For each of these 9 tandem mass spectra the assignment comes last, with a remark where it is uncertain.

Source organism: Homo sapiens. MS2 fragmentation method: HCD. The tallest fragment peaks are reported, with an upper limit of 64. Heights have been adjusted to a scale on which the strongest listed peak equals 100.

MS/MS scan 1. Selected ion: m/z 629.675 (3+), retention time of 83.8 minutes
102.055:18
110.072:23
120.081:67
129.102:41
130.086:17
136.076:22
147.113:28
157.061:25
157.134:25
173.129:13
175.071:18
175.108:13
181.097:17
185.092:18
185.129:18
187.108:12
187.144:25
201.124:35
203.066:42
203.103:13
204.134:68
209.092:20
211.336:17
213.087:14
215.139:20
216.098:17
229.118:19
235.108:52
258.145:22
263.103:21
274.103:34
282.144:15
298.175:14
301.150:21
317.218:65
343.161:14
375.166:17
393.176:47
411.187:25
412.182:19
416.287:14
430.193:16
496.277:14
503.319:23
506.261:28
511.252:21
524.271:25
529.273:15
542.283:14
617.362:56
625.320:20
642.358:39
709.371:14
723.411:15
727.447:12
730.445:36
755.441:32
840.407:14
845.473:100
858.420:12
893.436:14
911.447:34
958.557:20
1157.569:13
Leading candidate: EPTTLTTNALDLNSVLGK [0.99]
Calculated mass: 1885.9997 Da | From protein: Aminoacyl tRNA synthase complex-interacting multifunctional protein 2 (AIMP2, Q13155) | Taxon: Homo sapiens | Precursor neutral mass: 1886.003 Da
Assigned peaks:
102.055:18 a1
110.072:23 none
120.081:67 none
129.102:41 y1-H2O
130.086:17 y1-NH3
136.076:22 none
147.113:28 y1
157.061:25 none
157.134:25 none
173.129:13 none
175.071:18 none
175.108:13 none
181.097:17 none
185.092:18 none
185.129:18 none
187.108:12 y2-NH3
187.144:25 none
201.124:35 none
203.066:42 none
203.103:13 none
204.134:68 y2
209.092:20 b2-H2O
211.336:17 none
213.087:14 none
215.139:20 none
216.098:17 none
229.118:19 none
235.108:52 none
258.145:22 none
263.103:21 none
274.103:34 none
282.144:15 none
298.175:14 none
301.150:21 int NSV
317.218:65 y3
343.161:14 int DLN
375.166:17 none
393.176:47 none
411.187:25 b4-H2O
412.182:19 none
416.287:14 y4
430.193:16 int DLNS
496.277:14 none
503.319:23 y5
506.261:28 none
511.252:21 none
524.271:25 b5-H2O
529.273:15 none
542.283:14 b5
617.362:56 y6
625.320:20 b6-H2O
642.358:39 none
709.371:14 none
723.411:15 none
727.447:12 none
730.445:36 y7
755.441:32 none
840.407:14 b8-H2O
845.473:100 y8
858.420:12 b8
893.436:14 none
911.447:34 b9-H2O
958.557:20 y9
1157.569:13 b11

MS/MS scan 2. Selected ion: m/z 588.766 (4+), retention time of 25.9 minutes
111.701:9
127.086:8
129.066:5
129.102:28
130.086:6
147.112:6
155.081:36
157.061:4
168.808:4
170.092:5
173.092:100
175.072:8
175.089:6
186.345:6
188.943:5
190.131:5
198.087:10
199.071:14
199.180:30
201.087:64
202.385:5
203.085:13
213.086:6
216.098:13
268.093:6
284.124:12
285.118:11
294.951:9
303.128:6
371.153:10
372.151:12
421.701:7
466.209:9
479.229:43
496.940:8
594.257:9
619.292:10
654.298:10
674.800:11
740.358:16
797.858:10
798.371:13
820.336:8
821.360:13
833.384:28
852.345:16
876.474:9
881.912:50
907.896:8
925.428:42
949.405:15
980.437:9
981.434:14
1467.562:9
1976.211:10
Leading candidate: AESSQSPADLEEKKEEDSNMK [0.99]
Calculated mass: 2351.0435 Da | From protein: Ubl carboxyl-terminal hydrolase 18 (USP18, Q9UMW8) | Taxon: Homo sapiens | Precursor neutral mass: 2351.035 Da
Assigned peaks:
111.701:9 none
127.086:8 none
129.066:5 none
129.102:28 y1-H2O
130.086:6 y1-NH3
147.112:6 y1
155.081:36 none
157.061:4 int SS-H2O
168.808:4 none
170.092:5 none
173.092:100 a2
175.072:8 int SS
175.089:6 none
186.345:6 none
188.943:5 none
190.131:5 none
198.087:10 int SQ-H2O
199.071:14 none
199.180:30 none
201.087:64 b2
202.385:5 none
203.085:13 none
213.086:6 none
216.098:13 int SQ
268.093:6 none
284.124:12 int PAD
285.118:11 int SSQ-H2O
294.951:9 none
303.128:6 int SSQ
371.153:10 none
372.151:12 none
421.701:7 none
466.209:9 none
479.229:43 y4
496.940:8 none
594.257:9 y5
619.292:10 y10^2
654.298:10 b18^3
674.800:11 y11-H2O^2
740.358:16 y12^2
797.858:10 y13^2
798.371:13 none
820.336:8 none
821.360:13 none
833.384:28 y14^2
852.345:16 y7
876.474:9 none
881.912:50 y15^2
907.896:8 none
925.428:42 y16^2
949.405:15 none
980.437:9 y8
981.434:14 none
1467.562:9 none
1976.211:10 none

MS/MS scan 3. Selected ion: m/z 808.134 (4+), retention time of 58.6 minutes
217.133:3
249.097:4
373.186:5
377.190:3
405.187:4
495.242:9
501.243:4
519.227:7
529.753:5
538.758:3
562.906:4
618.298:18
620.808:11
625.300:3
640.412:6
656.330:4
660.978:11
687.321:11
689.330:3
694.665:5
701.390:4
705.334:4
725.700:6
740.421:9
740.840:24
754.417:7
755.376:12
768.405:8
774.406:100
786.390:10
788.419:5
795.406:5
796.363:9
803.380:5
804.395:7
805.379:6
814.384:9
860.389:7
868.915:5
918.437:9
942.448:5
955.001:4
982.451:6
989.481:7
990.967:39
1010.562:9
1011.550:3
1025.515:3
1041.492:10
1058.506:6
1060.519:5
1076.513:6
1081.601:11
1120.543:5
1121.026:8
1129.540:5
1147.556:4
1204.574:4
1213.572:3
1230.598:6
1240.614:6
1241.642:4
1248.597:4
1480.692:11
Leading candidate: [Gln->pyro-Glu]-QHGVNVSVNASATPFQQPSGYGSHGYNTGVSV [0.90]
Calculated mass: 3228.4861 Da | From protein: Ubiquitin-associated protein 2-like (UBAP2L, Q14157) | Taxon: Homo sapiens | Precursor neutral mass: 3228.507 Da
Assigned peaks:
217.133:3 none
249.097:4 b2
373.186:5 int PFQ
377.190:3 a4
405.187:4 b4
495.242:9 b10^2
501.243:4 int PFQQ
519.227:7 b5
529.753:5 b11-H2O^2
538.758:3 b11^2
562.906:4 none
618.298:18 b6
620.808:11 none
625.300:3 none
640.412:6 none
656.330:4 none
660.978:11 none
687.321:11 b7-H2O
689.330:3 none
694.665:5 none
701.390:4 none
705.334:4 b7
725.700:6 none
740.421:9 none
740.840:24 none
754.417:7 none
755.376:12 none
768.405:8 none
774.406:100 none
786.390:10 b8-H2O
788.419:5 none
795.406:5 none
796.363:9 y16-H2O^2
803.380:5 none
804.395:7 b8
805.379:6 y16^2
814.384:9 none
860.389:7 y17-H2O^2
868.915:5 none
918.437:9 b9
942.448:5 none
955.001:4 none
982.451:6 y19-H2O^2
989.481:7 b10
990.967:39 none
1010.562:9 none
1011.550:3 none
1025.515:3 none
1041.492:10 none
1058.506:6 b11-H2O
1060.519:5 none
1076.513:6 b11
1081.601:11 none
1120.543:5 none
1121.026:8 y22^2
1129.540:5 b12-H2O
1147.556:4 b12
1204.574:4 none
1213.572:3 y24^2
1230.598:6 b13-H2O
1240.614:6 none
1241.642:4 none
1248.597:4 b13
1480.692:11 none

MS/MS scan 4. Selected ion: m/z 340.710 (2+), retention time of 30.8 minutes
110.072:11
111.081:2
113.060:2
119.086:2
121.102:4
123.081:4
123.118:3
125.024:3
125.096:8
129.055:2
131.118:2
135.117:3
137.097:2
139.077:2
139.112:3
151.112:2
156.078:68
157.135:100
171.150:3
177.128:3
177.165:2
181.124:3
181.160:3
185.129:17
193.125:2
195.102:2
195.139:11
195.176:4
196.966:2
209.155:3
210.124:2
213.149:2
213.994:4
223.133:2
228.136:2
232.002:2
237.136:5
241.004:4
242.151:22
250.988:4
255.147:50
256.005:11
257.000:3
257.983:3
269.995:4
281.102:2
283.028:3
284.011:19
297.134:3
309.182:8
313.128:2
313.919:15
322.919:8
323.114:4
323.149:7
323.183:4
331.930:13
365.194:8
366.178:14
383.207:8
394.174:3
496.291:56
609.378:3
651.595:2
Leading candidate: AILQVH [0.65]; else ALLQVH [0.30]
The I/L forms fit the peaks equally well.
Precursor neutral mass: 679.405 Da
Assigned peaks (first sequence):
110.072:11 imm H
111.081:2 none
113.060:2 none
119.086:2 none
121.102:4 none
123.081:4 none
123.118:3 none
125.024:3 none
125.096:8 none
129.055:2 none
131.118:2 none
135.117:3 none
137.097:2 none
139.077:2 none
139.112:3 none
151.112:2 none
156.078:68 y1
157.135:100 a2
171.150:3 none
177.128:3 none
177.165:2 none
181.124:3 none
181.160:3 none
185.129:17 b2
193.125:2 none
195.102:2 none
195.139:11 none
195.176:4 none
196.966:2 none
209.155:3 none
210.124:2 none
213.149:2 none
213.994:4 none
223.133:2 none
228.136:2 int QV
232.002:2 none
237.136:5 y2-H2O
241.004:4 none
242.151:22 int LQ
250.988:4 none
255.147:50 y2
256.005:11 none
257.000:3 none
257.983:3 none
269.995:4 none
281.102:2 none
283.028:3 none
284.011:19 none
297.134:3 none
309.182:8 none
313.128:2 none
313.919:15 none
322.919:8 none
323.114:4 none
323.149:7 none
323.183:4 none
331.930:13 none
365.194:8 y3-H2O
366.178:14 y3-NH3
383.207:8 y3
394.174:3 none
496.291:56 y4
609.378:3 y5
651.595:2 none

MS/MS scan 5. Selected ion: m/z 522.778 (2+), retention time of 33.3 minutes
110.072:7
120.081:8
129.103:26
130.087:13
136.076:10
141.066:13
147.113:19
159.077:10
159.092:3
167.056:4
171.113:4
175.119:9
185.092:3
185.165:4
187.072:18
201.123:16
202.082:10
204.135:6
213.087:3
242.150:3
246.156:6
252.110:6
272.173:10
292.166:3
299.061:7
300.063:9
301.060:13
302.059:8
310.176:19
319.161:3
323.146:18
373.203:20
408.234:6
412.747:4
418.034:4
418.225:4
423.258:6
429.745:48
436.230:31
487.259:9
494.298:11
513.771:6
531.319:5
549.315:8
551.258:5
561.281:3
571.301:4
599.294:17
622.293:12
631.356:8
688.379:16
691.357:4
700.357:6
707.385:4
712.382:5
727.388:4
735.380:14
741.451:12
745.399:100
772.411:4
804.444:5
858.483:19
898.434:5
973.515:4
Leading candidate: ADIGGHAIYK [0.99]
Calculated mass: 1043.5400 Da | From protein: Polyphosphoinositide phosphatase (FIG4, Q92562) | Taxon: Homo sapiens | Precursor neutral mass: 1043.541 Da
Assigned peaks:
110.072:7 imm H
120.081:8 none
129.103:26 y1-H2O
130.087:13 y1-NH3
136.076:10 imm Y
141.066:13 none
147.113:19 y1
159.077:10 a2
159.092:3 none
167.056:4 none
171.113:4 int IG
175.119:9 none
185.092:3 none
185.165:4 none
187.072:18 b2
201.123:16 none
202.082:10 none
204.135:6 none
213.087:3 none
242.150:3 none
246.156:6 none
252.110:6 int GGH
272.173:10 none
292.166:3 y2-H2O
299.061:7 none
300.063:9 none
301.060:13 none
302.059:8 none
310.176:19 y2
319.161:3 none
323.146:18 int GGHA
373.203:20 y7^2
408.234:6 none
412.747:4 none
418.034:4 none
418.225:4 none
423.258:6 y3
429.745:48 y8^2
436.230:31 none
487.259:9 y9^2
494.298:11 y4
513.771:6 prec-H2O^2
531.319:5 none
549.315:8 none
551.258:5 b6
561.281:3 none
571.301:4 none
599.294:17 none
622.293:12 b7
631.356:8 y5
688.379:16 y6
691.357:4 none
700.357:6 none
707.385:4 a8
712.382:5 none
727.388:4 none
735.380:14 b8
741.451:12 none
745.399:100 y7
772.411:4 none
804.444:5 none
858.483:19 y8
898.434:5 b9
973.515:4 y9

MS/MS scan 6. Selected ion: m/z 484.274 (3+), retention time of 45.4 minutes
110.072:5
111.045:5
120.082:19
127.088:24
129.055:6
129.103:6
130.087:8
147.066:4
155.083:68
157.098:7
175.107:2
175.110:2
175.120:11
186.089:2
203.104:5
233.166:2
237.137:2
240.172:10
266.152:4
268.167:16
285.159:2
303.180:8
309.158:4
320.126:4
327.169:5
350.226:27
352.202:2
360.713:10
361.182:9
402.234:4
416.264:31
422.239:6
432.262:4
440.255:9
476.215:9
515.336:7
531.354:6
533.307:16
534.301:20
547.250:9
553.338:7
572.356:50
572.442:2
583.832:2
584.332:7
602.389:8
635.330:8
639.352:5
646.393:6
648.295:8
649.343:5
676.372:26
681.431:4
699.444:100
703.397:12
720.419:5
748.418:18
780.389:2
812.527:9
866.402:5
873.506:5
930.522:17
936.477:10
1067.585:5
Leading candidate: VGQVHGGLMGVIQR [0.99]
Calculated mass: 1449.7875 Da | From protein: Glycerol-3-phosphate acyltransferase 4 (GPAT4, Q86UL3) | Taxon: Homo sapiens | Precursor neutral mass: 1449.800 Da
Assigned peaks:
110.072:5 imm H
111.045:5 none
120.082:19 none
127.088:24 none
129.055:6 none
129.103:6 a2
130.087:8 none
147.066:4 none
155.083:68 none
157.098:7 b2
175.107:2 none
175.110:2 none
175.120:11 y1
186.089:2 none
203.104:5 none
233.166:2 none
237.137:2 none
240.172:10 none
266.152:4 none
268.167:16 none
285.159:2 b3
303.180:8 y2
309.158:4 none
320.126:4 none
327.169:5 none
350.226:27 none
352.202:2 y6^2
360.713:10 none
361.182:9 none
402.234:4 none
416.264:31 y3
422.239:6 none
432.262:4 none
440.255:9 none
476.215:9 none
515.336:7 y4
531.354:6 none
533.307:16 none
534.301:20 y10^2
547.250:9 none
553.338:7 none
572.356:50 y5
572.442:2 none
583.832:2 y11^2
584.332:7 none
602.389:8 none
635.330:8 b7
639.352:5 y12-NH3^2
646.393:6 none
648.295:8 none
649.343:5 none
676.372:26 y13^2
681.431:4 none
699.444:100 none
703.397:12 y6
720.419:5 a8
748.418:18 b8
780.389:2 none
812.527:9 none
866.402:5 none
873.506:5 y8
930.522:17 y9
936.477:10 b10
1067.585:5 y10

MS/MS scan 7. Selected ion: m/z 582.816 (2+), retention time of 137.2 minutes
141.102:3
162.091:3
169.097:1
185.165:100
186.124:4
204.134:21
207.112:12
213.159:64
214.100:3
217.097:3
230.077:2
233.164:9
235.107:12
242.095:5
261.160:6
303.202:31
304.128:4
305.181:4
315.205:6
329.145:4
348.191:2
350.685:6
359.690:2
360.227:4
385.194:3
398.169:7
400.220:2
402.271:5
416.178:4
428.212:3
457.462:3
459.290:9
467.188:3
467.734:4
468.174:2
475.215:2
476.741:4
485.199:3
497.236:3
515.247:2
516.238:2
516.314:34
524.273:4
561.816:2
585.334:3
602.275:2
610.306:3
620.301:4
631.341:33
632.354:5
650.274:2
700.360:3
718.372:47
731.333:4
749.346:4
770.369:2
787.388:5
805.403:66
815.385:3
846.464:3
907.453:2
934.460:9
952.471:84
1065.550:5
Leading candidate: VLFSSN[Deamidated]GGVVKG [0.99]
Calculated mass: 1163.6186 Da | From protein: Polypyrimidine tract-binding protein 1 (PTBP1, P26599) | Taxon: Homo sapiens | Precursor neutral mass: 1163.617 Da
Assigned peaks:
141.102:3 none
162.091:3 none
169.097:1 none
185.165:100 a2
186.124:4 y2-H2O
204.134:21 y2
207.112:12 int FS-CO
213.159:64 b2
214.100:3 none
217.097:3 int FS-H2O
230.077:2 int N[Deamidated]GG
233.164:9 int LF-CO
235.107:12 int FS
242.095:5 none
261.160:6 int LF
303.202:31 y3
304.128:4 none
305.181:4 none
315.205:6 none
329.145:4 int N[Deamidated]GGV
348.191:2 int LFS
350.685:6 y8-H2O^2
359.690:2 y8^2
360.227:4 b3
385.194:3 none
398.169:7 none
400.220:2 none
402.271:5 y4
416.178:4 none
428.212:3 none
457.462:3 none
459.290:9 y5
467.188:3 none
467.734:4 y10-H2O^2
468.174:2 none
475.215:2 none
476.741:4 y10^2
485.199:3 none
497.236:3 none
515.247:2 none
516.238:2 none
516.314:34 y6
524.273:4 y11-H2O^2
561.816:2 none
585.334:3 none
602.275:2 none
610.306:3 none
620.301:4 none
631.341:33 y7
632.354:5 none
650.274:2 none
700.360:3 y8-H2O
718.372:47 y8
731.333:4 none
749.346:4 none
770.369:2 none
787.388:5 y9-H2O
805.403:66 y9
815.385:3 none
846.464:3 none
907.453:2 none
934.460:9 y10-H2O
952.471:84 y10
1065.550:5 y11

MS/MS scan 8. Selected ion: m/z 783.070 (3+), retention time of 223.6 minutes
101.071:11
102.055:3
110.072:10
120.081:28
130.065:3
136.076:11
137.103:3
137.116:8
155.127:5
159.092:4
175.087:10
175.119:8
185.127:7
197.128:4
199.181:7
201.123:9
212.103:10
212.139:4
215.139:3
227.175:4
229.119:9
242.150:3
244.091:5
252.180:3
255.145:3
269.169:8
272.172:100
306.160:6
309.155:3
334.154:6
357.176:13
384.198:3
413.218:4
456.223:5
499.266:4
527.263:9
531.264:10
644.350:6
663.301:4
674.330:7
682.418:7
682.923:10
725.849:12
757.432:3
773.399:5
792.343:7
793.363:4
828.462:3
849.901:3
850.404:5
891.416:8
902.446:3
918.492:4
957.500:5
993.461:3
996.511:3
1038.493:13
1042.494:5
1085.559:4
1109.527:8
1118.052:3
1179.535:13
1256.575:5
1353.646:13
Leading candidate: DLKNRRGGPPFAFVEFEDPR [0.99]
Calculated mass: 2346.1869 Da | From protein: Serine/arginine-rich splicing factor 1 (SRSF1, Q07955) | Taxon: Homo sapiens | Precursor neutral mass: 2346.188 Da
Assigned peaks:
101.071:11 none
102.055:3 imm E
110.072:10 none
120.081:28 imm F
130.065:3 none
136.076:11 none
137.103:3 none
137.116:8 none
155.127:5 none
159.092:4 none
175.087:10 none
175.119:8 y1
185.127:7 none
197.128:4 none
199.181:7 none
201.123:9 a2
212.103:10 int GGP
212.139:4 none
215.139:3 none
227.175:4 none
229.119:9 b2
242.150:3 none
244.091:5 none
252.180:3 none
255.145:3 y2-NH3
269.169:8 none
272.172:100 y2
306.160:6 none
309.155:3 int GGPP
334.154:6 none
357.176:13 none
384.198:3 none
413.218:4 int PPFA
456.223:5 none
499.266:4 none
527.263:9 none
531.264:10 none
644.350:6 none
663.301:4 y5
674.330:7 none
682.418:7 none
682.923:10 none
725.849:12 y12^2
757.432:3 none
773.399:5 none
792.343:7 y6
793.363:4 none
828.462:3 none
849.901:3 none
850.404:5 none
891.416:8 y7
902.446:3 none
918.492:4 none
957.500:5 none
993.461:3 none
996.511:3 none
1038.493:13 y8
1042.494:5 none
1085.559:4 none
1109.527:8 y9
1118.052:3 none
1179.535:13 none
1256.575:5 y10
1353.646:13 y11

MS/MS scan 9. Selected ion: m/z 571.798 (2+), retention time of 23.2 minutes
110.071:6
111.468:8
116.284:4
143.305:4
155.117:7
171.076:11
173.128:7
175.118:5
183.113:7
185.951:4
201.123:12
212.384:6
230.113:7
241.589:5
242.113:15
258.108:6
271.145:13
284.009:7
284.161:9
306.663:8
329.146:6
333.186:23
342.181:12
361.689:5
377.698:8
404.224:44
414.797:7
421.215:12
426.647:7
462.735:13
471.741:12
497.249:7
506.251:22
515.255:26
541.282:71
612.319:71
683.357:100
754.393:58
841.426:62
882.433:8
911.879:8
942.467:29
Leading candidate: LSTSAAAHAASR [0.99]
Calculated mass: 1141.5840 Da | From protein: Isocitrate dehydrogenase [NAD] subunit beta, mitochondrial (IDH3B, O43837) | Taxon: Homo sapiens | Precursor neutral mass: 1141.581 Da
Assigned peaks:
110.071:6 imm H
111.468:8 none
116.284:4 none
143.305:4 none
155.117:7 none
171.076:11 none
173.128:7 a2
175.118:5 y1
183.113:7 b2-H2O
185.951:4 none
201.123:12 b2
212.384:6 none
230.113:7 int SAA
241.589:5 none
242.113:15 none
258.108:6 none
271.145:13 none
284.009:7 none
284.161:9 b3-H2O
306.663:8 y6^2
329.146:6 none
333.186:23 y3
342.181:12 y7^2
361.689:5 none
377.698:8 y8^2
404.224:44 y4
414.797:7 none
421.215:12 y9^2
426.647:7 none
462.735:13 y10-H2O^2
471.741:12 y10^2
497.249:7 none
506.251:22 y11-H2O^2
515.255:26 y11^2
541.282:71 y5
612.319:71 y6
683.357:100 y7
754.393:58 y8
841.426:62 y9
882.433:8 none
911.879:8 none
942.467:29 y10